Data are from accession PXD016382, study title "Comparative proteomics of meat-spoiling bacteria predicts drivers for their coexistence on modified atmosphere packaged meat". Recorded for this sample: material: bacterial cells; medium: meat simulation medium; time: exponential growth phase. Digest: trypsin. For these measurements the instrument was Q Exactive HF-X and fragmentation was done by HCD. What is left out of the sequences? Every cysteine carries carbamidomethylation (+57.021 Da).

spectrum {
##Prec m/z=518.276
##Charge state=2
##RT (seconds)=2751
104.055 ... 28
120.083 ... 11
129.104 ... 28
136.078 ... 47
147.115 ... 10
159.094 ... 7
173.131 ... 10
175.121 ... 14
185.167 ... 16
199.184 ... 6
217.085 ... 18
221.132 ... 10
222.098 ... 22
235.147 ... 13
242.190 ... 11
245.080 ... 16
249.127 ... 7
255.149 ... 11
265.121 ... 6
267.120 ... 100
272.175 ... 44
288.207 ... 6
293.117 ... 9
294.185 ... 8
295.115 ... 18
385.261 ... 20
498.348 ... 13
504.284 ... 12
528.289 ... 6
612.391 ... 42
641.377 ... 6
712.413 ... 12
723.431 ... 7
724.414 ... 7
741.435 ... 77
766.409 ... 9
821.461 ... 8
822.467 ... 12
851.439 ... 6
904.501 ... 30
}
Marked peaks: 104.055 M immonium, 136.078 Y immonium, 175.121 y1, 255.149 y2-NH3, 265.121 int YE-CO, 267.120 a2, 272.175 y2, 293.117 int YE, 295.115 b2, 385.261 y3, 498.348 y4, 612.391 y5, 723.431 y6-H2O, 724.414 y6-NH3, 741.435 y6, 904.501 y7
Shortlist:
- MYENLIPR (0.99)
Chemical formula: C46H74N12O13S | Cleavages seen: 7 of 7 | Precursor neutral mass: 1034.537 Da